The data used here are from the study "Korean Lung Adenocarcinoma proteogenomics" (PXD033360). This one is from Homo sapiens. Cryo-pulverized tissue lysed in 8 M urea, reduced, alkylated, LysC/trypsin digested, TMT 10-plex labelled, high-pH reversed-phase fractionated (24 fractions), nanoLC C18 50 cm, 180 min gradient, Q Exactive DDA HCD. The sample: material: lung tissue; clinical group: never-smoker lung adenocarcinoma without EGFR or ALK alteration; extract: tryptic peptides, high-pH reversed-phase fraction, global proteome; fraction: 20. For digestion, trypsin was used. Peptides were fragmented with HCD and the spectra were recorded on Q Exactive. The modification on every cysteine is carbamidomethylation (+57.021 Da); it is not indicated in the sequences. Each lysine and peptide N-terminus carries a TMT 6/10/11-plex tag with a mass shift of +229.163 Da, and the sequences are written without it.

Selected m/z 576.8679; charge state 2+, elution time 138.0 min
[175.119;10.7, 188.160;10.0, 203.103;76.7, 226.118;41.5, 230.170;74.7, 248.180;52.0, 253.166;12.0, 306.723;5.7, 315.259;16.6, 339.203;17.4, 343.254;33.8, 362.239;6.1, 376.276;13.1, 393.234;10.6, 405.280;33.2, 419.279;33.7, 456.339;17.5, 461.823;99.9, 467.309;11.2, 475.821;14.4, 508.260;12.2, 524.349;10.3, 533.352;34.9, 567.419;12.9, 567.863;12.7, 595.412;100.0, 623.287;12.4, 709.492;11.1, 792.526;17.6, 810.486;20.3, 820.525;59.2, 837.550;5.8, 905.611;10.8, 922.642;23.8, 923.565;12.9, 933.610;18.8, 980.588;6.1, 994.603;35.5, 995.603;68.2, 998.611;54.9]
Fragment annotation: {"203.103": "y2 +PS", "810.486": "y7", "343.254": "b1 +L", "456.339": "b2 +L", "709.492": "b4 +RP", "837.550": "b5 +Q", "419.279": "b5^2", "475.821": "b6^2 +L", "524.349": "b7^2 +P", "595.412": "b3-17", "820.525": "b5-17", "933.610": "b6-17", "467.309": "b6-17^2", "315.259": "a1", "567.863": "prec-18^2", "339.203": "int(PQL)", "230.170": "tag ion"}
Likeliest peptide: LLRPQLPS
Confidence in the match: almost certain
Molecular formula: C50[13C]4H94N13[15N]O13
Calculated mass: 1151.7229 Da
Share of listed intensity explained: 47%
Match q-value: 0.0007
Source protein: Intermembrane lipid transfer protein VPS13C (VPS13C, Q709C8)
Species: Homo sapiens
Precursor neutral mass: 1151.721 Da
Residues whose order the peaks leave open: R3-P4